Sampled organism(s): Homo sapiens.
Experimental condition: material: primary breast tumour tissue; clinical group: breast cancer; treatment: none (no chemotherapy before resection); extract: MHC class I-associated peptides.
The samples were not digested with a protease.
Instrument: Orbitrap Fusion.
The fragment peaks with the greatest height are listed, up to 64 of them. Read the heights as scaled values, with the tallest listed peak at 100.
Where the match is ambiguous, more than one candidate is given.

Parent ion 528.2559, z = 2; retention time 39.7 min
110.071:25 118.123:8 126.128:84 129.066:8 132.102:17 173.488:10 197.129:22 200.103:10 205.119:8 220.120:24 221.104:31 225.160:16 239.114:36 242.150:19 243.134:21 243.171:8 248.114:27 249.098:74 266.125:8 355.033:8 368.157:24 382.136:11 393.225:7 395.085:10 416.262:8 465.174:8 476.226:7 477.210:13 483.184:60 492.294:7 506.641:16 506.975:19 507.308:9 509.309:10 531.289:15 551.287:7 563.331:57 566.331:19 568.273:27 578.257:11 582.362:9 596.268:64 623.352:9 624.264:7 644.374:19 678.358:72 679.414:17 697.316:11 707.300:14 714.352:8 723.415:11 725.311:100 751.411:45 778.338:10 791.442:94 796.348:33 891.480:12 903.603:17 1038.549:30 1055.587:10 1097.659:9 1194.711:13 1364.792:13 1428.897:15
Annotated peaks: 725.31 (b(6)), 596.27 (b(5)), 483.18 (b(4)), 239.11 (b(2)), 796.35 (b(7)), 221.10 (b(2)-H2O), 568.27 (a(5)), 110.07 (Imm-H), 368.16 (b(3)), 243.13 (y(2)-NH3), 242.15 (y(2)-H2O), 132.10 (y(1)), 707.30 (b(6)-H2O), 697.32 (a(6)), 578.26 (b(5)-H2O), 382.14 (int. HED), 778.34 (b(7)-H2O), 465.17 (b(4)-H2O)
Best match: THEDIEAQI, strong
Mods: none
Monoisotopic mass: 1054.4931 Da
Mass error: +3.9 ppm
Intensity explained: 36%
Bond coverage: 7 of 8
Observed mass: 1054.497 Da
Stretches of unproven order: T1-H2
Probable co-eluting peptide: QHIDAVARF, charge 2, m/z 528.78; its peaks: 266.13 (b(2)), 393.23 (y(3)), 492.29 (y(4)), 563.33 (y(5)), 678.36 (y(6)), 791.44 (y(7)), 891.48 (b(8))